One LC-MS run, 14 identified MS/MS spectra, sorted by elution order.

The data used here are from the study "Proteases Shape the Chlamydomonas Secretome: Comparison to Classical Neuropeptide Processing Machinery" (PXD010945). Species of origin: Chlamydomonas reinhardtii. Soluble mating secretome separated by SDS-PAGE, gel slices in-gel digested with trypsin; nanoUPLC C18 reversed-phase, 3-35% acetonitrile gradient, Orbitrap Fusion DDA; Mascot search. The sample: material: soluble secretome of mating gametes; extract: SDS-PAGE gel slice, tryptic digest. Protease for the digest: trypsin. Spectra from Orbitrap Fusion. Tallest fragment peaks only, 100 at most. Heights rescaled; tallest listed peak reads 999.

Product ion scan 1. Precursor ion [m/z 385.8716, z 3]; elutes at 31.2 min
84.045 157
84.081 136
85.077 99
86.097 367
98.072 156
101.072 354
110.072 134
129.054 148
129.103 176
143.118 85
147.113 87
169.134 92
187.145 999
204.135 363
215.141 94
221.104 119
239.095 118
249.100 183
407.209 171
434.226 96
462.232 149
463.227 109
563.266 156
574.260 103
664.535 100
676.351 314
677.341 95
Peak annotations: {"y1 +K": 147.113, "y2 +G": 204.135, "y4 +TE": 434.226, "y5 +E": 563.266, "y6 +I": 676.351, "y7²⁺ +H": 407.209, "b2 +TL": 215.141, "y1-H2O": 129.103, "y8-H2O²⁺": 462.232, "b4-NH3": 463.227, "a2": 187.145, "immonium E-H2O": 84.045, "immonium K-NH3": 84.081, "immonium L/I": 86.097, "immonium Q": 101.072, "immonium H": 110.072}
Likeliest peptide: TLQHIETEGK, confident
Error: -0.2 ppm; Bonds covered: 7 of 9; Measured neutral mass: 1154.593 Da

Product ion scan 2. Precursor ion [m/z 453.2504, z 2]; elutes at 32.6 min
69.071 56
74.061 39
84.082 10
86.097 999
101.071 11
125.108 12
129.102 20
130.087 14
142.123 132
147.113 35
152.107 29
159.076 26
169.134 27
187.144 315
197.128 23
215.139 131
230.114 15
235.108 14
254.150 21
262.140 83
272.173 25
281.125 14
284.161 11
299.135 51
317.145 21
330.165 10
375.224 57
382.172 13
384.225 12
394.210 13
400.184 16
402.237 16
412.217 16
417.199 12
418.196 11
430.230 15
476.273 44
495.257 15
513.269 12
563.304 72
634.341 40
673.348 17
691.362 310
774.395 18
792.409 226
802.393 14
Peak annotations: {"y1 +K": 147.113, "y2 +D": 262.140, "y3 +L": 375.224, "y4 +T": 476.273, "y5 +S": 563.304, "y6 +A": 634.341, "y7 +G": 691.362, "y8 +T": 792.409, "b2 +IT": 215.139, "b5 +GAS": 430.230, "y1-H2O": 129.102, "y1-NH3": 130.087, "y7-H2O": 673.348, "y8-H2O": 774.395, "b2-H2O": 197.128, "b3-H2O": 254.150, "b5-H2O": 412.217, "b6-H2O": 513.269, "a2": 187.144, "a5": 402.237, "internal-TG": 159.076, "internal-TGA": 230.114, "internal-TGAS": 317.145, "internal-TLD": 330.165, "internal-STLD": 417.199, "immonium T": 74.061, "immonium K-NH3": 84.082, "immonium L/I": 86.097}
Likeliest peptide: ITGASTLDK, confident
Error: -0.3 ppm; Bonds covered: 8 of 8; Measured neutral mass: 904.486 Da

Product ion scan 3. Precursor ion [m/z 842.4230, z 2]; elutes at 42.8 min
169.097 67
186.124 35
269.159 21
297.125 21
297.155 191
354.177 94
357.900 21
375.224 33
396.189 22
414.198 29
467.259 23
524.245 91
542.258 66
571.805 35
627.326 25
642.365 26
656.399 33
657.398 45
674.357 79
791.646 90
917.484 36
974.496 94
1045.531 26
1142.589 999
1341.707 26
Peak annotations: {"y8": 674.357, "y11 +GSV": 917.484, "y12 +G": 974.496, "y13 +A": 1045.531, "y14 +P": 1142.589, "y14²⁺": 571.805, "y16 +AQ": 1341.707, "b5": 414.198, "b6 +Q": 542.258, "y15-NH3²⁺": 627.326, "b5-H2O": 396.189, "b6-H2O": 524.245, "internal-PA": 169.097, "internal-PAQ": 297.155, "internal-QPAG": 354.177}
Likeliest peptide: TGSPAQPAGGSVAASAGAAR, probable
Error: -1.3 ppm; Bonds covered: 7 of 19; Measured neutral mass: 1682.831 Da

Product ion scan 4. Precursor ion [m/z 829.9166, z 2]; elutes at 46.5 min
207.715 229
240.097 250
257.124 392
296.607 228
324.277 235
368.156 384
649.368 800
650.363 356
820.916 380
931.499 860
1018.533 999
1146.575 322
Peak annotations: {"y5": 649.368, "y8 +PGQ": 931.499, "y9 +S": 1018.533, "b2 +QQ": 257.124, "b2-NH3": 240.097, "b3-NH3": 368.156, "parent-H2O²⁺": 820.916}
Likeliest peptide: QQQQQSPGQPITYR, probable
Error: +0.9 ppm; Bonds covered: 4 of 13; Measured neutral mass: 1657.819 Da

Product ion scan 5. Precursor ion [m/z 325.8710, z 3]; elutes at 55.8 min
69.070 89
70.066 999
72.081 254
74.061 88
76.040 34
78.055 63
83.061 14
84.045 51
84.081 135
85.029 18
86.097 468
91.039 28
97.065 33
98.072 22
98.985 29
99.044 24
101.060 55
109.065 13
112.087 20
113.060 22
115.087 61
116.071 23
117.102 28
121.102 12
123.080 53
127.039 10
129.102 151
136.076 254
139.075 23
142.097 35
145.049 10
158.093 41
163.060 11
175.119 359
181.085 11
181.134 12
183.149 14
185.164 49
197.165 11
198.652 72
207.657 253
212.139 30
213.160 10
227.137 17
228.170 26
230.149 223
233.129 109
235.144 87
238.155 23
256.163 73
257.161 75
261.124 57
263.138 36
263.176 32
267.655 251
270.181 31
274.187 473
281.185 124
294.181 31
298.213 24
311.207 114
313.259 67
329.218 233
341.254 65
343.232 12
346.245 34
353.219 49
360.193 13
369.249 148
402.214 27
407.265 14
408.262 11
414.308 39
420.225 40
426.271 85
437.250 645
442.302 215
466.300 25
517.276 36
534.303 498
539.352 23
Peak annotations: {"y1 +R": 175.119, "y2 +V": 274.187, "y3 +Y": 437.250, "y4 +P": 534.303, "y4²⁺": 267.655, "b2 +TK": 230.149, "b3 +V": 329.218, "b4 +I": 442.302, "b5 +P": 539.352, "b5²⁺": 270.181, "y1-NH3": 158.093, "y2-NH3": 257.161, "y3-NH3": 420.225, "y4-NH3": 517.276, "b2-H2O": 212.139, "b3-H2O": 311.207, "a1": 74.061, "a4": 414.308, "internal-VI-CO": 185.164, "internal-VI": 213.160, "internal-KV": 228.170, "internal-PY-CO": 233.129, "internal-YV-CO": 235.144, "internal-PY": 261.124, "internal-YV": 263.138, "internal-KVI": 341.254, "internal-PYV": 360.193, "immonium P": 70.066, "immonium V": 72.081, "immonium K-NH3": 84.081, "immonium L/I": 86.097, "immonium R-NH3": 112.087, "immonium Y": 136.076}
Likeliest peptide: TKVIPYVR, confident
Error: -0.1 ppm; Bonds covered: 6 of 7; Measured neutral mass: 974.591 Da

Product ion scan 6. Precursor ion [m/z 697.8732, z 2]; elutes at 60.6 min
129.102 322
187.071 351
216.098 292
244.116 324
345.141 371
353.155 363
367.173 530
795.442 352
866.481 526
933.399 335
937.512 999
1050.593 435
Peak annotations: {"y9": 795.442, "y10 +A": 866.481, "y11 +A": 937.512, "y12 +L": 1050.593, "b3 +SAG": 216.098, "b4 +E": 345.141, "y1-H2O": 129.102, "internal-GE": 187.071}
Likeliest peptide: SAGELAAAGHAAAAVK, probable
Error: +0.3 ppm; Bonds covered: 5 of 15; Measured neutral mass: 1393.732 Da

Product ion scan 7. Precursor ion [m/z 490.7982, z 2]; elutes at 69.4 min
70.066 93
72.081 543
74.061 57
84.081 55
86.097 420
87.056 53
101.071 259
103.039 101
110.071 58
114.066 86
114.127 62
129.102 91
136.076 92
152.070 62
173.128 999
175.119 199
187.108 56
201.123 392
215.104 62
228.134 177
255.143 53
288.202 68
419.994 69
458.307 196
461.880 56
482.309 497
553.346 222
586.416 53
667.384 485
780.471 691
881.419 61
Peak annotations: {"y1 +R": 175.119, "y4 +PLP": 482.309, "y5 +A": 553.346, "y6 +N": 667.384, "y7 +L": 780.471, "b2 +TV": 201.123, "y2-NH3": 255.143, "a1": 74.061, "a2": 173.128, "internal-LN": 228.134, "immonium P": 70.066, "immonium V": 72.081, "immonium L/I": 86.097, "immonium N": 87.056}
Likeliest peptide: TVLNAPLPR, confident
Error: +0.4 ppm; Bonds covered: 5 of 8; Measured neutral mass: 979.582 Da

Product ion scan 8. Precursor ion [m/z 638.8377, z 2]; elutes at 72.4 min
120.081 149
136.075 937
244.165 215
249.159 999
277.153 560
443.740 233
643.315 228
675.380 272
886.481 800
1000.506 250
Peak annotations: {"y2 +PK": 244.165, "y7": 675.380, "y9 +PN": 886.481, "y9²⁺": 443.740, "y10 +N": 1000.506, "b2 +IY": 277.153, "a2": 249.159, "immonium F": 120.081, "immonium Y": 136.075}
Likeliest peptide: IYNPNFGGVAPK, probable
Error: -0.3 ppm; Bonds covered: 4 of 11; Measured neutral mass: 1275.661 Da

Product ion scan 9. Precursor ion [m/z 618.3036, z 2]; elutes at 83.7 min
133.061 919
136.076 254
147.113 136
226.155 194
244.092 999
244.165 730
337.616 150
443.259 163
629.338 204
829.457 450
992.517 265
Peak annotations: {"y1 +K": 147.113, "y2 +P": 244.165, "y4 +AQ": 443.259, "y5 +W": 629.338, "y7 +SL": 829.457, "y8 +Y": 992.517, "b2 +DQ": 244.092, "y2-H2O": 226.155, "immonium Y": 136.076}
Likeliest peptide: DQYSLWAQPK, confident
Error: -4.5 ppm; Bonds covered: 6 of 9; Measured neutral mass: 1234.593 Da

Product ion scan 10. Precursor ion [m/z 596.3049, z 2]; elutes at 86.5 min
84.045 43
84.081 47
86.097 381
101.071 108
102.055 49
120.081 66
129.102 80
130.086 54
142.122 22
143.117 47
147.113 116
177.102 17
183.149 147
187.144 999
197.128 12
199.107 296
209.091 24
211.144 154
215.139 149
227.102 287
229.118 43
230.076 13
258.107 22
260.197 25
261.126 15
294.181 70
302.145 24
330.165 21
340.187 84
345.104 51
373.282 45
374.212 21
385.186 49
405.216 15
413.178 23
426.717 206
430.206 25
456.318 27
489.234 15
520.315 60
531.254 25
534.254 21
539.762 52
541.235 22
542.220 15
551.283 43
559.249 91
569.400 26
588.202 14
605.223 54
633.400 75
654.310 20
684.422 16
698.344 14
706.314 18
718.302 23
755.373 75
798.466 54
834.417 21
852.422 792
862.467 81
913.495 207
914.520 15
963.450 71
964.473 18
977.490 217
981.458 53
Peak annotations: {"y1 +K": 147.113, "y2 +F": 294.181, "y4 +QE": 551.283, "y5 +F": 698.344, "y6 +G": 755.373, "y7 +P": 852.422, "y7²⁺": 426.717, "y8 +E": 981.458, "y9²⁺ +P": 539.762, "b2 +LP": 211.144, "b3 +E": 340.187, "y1-H2O": 129.102, "y1-NH3": 130.086, "y3-H2O": 405.216, "y4-NH3": 534.254, "y7-H2O": 834.417, "y8-H2O": 963.450, "y9-NH3²⁺": 531.254, "a2": 183.149, "internal-PE-CO": 199.107, "internal-PE-H2O": 209.091, "internal-PE": 227.102, "internal-QE": 258.107, "internal-PGFQ": 430.206, "internal-PGFQE": 559.249, "internal-PGFQEF": 706.314, "immonium E-H2O": 84.045, "immonium K-NH3": 84.081, "immonium L/I": 86.097, "immonium Q": 101.071, "immonium E": 102.055, "immonium F": 120.081}
Likeliest peptide: LPEPGFQEFK, confident
Error: -1.6 ppm; Bonds covered: 8 of 9; Measured neutral mass: 1190.595 Da

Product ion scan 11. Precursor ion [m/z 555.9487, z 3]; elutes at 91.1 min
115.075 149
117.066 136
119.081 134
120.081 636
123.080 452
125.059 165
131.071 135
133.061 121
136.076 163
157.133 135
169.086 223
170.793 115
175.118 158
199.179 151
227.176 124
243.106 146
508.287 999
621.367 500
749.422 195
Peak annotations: {"y1 +R": 175.118, "y4 +FVS": 508.287, "y5 +I": 621.367, "y6 +Q": 749.422, "b2 +NQ": 243.106, "immonium F": 120.081}
Likeliest peptide: NQGAFVDGQQIFVSR, probable
Error: -1.7 ppm; Bonds covered: 5 of 14; Measured neutral mass: 1664.824 Da

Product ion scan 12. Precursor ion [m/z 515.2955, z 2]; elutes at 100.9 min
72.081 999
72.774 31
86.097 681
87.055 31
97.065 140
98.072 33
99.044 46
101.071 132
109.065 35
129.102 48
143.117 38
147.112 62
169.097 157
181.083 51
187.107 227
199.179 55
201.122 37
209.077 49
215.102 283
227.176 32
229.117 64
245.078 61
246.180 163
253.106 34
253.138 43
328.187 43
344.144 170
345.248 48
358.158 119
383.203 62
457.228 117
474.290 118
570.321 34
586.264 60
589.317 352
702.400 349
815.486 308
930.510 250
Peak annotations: {"y1 +K": 147.112, "y2 +V": 246.180, "y3 +V": 345.248, "y4 +E": 474.290, "y5 +D": 589.317, "y6 +L": 702.400, "y7 +L": 815.486, "y8 +D": 930.510, "b2 +VD": 215.102, "b3 +L": 328.187, "y1-H2O": 129.102, "a2": 187.107, "internal-LL-CO": 199.179, "internal-DL-CO": 201.122, "internal-LL": 227.176, "internal-DL": 229.117, "internal-DE": 245.078, "internal-DEV": 344.144, "internal-LDE": 358.158, "internal-DLLD": 457.228, "immonium V": 72.081, "immonium L/I": 86.097}
Likeliest peptide: VDLLDEVVK, confident
Error: +1.0 ppm; Bonds covered: 8 of 8; Measured neutral mass: 1028.576 Da

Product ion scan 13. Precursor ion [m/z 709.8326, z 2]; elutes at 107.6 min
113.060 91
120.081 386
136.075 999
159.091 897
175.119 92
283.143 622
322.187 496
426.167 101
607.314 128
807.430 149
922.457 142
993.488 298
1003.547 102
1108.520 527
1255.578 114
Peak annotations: {"y1 +R": 175.119, "y2 +F": 322.187, "y5 +GLD": 607.314, "y7 +TV": 807.430, "y8 +D": 922.457, "y9 +A": 993.488, "y10 +D": 1108.520, "y11 +F": 1255.578, "b3 +YFD": 426.167, "a2": 283.143, "immonium F": 120.081, "immonium Y": 136.075}
Likeliest peptide: YFDADTVGLDFR, confident
Error: -0.5 ppm; Bonds covered: 8 of 11; Measured neutral mass: 1417.651 Da

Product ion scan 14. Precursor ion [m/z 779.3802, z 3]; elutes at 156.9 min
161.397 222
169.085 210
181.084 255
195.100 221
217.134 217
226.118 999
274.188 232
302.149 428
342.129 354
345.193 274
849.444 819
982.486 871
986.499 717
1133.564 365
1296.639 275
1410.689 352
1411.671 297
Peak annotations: {"y2 +VR": 274.188, "y7": 849.444, "y8 +H": 986.499, "y9 +F": 1133.564, "y10 +Y": 1296.639, "y11 +N": 1410.689, "y16²⁺": 982.486, "b3 +FPG": 302.149, "a2": 217.134, "internal-PGA": 226.118, "internal-PED": 342.129}
Likeliest peptide: FPGAPEDLVNYFHFVAEEVR, probable
Error: -3.7 ppm; Bonds covered: 8 of 19; Measured neutral mass: 2335.119 Da